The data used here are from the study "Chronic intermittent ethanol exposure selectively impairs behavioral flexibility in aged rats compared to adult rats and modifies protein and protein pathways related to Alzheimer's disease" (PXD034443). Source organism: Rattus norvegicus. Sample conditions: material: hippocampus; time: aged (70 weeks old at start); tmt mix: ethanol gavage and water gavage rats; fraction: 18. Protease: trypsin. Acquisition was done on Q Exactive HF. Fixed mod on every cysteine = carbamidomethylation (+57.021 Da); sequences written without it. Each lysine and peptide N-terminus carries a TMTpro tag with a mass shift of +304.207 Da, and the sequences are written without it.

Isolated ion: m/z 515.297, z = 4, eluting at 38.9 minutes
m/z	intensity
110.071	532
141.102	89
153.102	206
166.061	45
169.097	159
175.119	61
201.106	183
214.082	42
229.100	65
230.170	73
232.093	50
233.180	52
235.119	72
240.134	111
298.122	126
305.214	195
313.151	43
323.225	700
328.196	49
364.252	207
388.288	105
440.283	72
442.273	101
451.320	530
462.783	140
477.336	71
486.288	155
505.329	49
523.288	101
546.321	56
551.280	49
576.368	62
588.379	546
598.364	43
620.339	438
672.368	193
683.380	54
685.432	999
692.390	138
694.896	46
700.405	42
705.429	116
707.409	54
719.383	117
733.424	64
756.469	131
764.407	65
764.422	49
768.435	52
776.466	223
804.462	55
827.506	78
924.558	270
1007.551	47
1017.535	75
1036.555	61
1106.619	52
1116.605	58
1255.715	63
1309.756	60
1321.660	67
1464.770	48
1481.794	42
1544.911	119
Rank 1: PMSLASGSVPAAPHK
Confidence: 99%
Competing matches: none close
PTMs: only the fixed ones; Share of listed intensity explained: 55%; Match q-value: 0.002; From protein: Microtubule-associated protein 4 (Map4, Q5M7W5); Organism: Rattus norvegicus; Measured neutral mass: 2057.159 Da
Interpreted peaks:
110.071,imm. H
141.102,PA-CO internal
169.097,PA internal
214.082,SGS-H2O internal
232.093,SGS internal
235.119,PH internal
240.134,PAA internal
305.214,intact tag
451.320,y1+
462.783,y6++
588.379,y2+
620.339,b3+
685.432,y3+
705.429,a4+
733.424,b4+
756.469,y4+
776.466,a5+
804.462,b5+
827.506,y5+
924.558,y6+
1017.535,b8-H2O+
1116.605,b9-H2O+